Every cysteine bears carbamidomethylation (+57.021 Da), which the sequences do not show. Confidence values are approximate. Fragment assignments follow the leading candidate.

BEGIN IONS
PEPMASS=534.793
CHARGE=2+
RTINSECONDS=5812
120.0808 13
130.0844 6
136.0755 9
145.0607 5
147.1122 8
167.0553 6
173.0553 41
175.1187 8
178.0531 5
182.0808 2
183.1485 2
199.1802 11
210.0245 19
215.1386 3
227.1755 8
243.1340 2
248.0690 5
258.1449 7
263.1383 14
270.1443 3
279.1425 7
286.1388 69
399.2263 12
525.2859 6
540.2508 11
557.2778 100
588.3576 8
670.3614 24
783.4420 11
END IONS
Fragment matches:
175.1187,y1
557.2778,y5
279.1425,y5++
670.3614,y6
783.4420,y7
173.0553,b1
286.1388,b2
399.2263,b3
540.2508,y5-NH3
145.0607,a1
258.1449,a2
199.1802,int LL-CO
227.1755,int LL
Match: [Carbamyl]-ELLLPGNNR (0.90)
PTMs: carbamylation on the N-terminus; Chemical formula: C45H77N15O15; Monoisotopic mass: 1067.5724 Da; Matched intensity: 74%; Cleavages seen: 5 of 8; Source protein: Intercellular adhesion molecule 1 (ICAM1, P05362); Residues: 68-76; Organism: Homo sapiens; Observed mass: 1067.571 Da

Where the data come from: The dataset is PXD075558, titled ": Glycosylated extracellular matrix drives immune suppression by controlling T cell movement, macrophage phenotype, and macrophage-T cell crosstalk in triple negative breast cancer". The analysed material came from Homo sapiens. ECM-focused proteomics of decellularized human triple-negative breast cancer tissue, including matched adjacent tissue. Proteins were subjected to digestion with trypsin. The instrument was Q Exactive.